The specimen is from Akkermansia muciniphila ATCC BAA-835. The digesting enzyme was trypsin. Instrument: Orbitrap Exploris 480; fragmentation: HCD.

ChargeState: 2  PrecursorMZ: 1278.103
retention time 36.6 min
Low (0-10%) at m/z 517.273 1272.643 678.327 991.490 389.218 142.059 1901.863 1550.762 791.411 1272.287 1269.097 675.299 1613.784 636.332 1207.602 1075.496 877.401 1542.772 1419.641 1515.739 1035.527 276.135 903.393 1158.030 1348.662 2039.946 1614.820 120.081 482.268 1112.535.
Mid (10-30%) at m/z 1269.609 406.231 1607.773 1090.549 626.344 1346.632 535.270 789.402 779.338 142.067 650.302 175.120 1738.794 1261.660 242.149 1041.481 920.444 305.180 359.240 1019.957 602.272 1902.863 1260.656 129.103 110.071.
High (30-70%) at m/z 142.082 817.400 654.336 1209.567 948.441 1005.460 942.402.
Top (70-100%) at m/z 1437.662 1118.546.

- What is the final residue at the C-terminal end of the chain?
  K (lysine).

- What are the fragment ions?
  305.180 (y3); 406.231 (y4); 535.270 (y5); 650.302 (y6); 779.338 (y7); 942.402 (y8); 1041.481 (y9); 1209.567 (y11); 1437.662 (y13); 1550.762 (y14); 1607.773 (y15); 1738.794 (y16); 1901.863 (y17); 1019.957 (y18²⁺); 242.149 (b3); 389.218 (b4); 517.273 (b5); 654.336 (b6); 817.400 (b7); 948.441 (b8); 1005.460 (b9); 1118.546 (b10); 1346.632 (b12); 1613.784 (b15); 1075.496 (b19²⁺); 129.103 (y1-H2O); 1419.641 (y13-H2O); 636.332 (b6-H2O); 626.344 (a6); 789.402 (a7); 920.444 (a8); 1090.549 (a10); 1269.097 (p-H2O²⁺); 1269.609 (p-NH3²⁺); 276.135 (int. FQ); 675.299 (int. PAVYED); 110.071 (imm H); 120.081 (imm F); 1902.863 (y17 isotope)

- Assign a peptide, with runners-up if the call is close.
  {"AAVFQHYMGLPMPAVYEDETGTK": "99%"}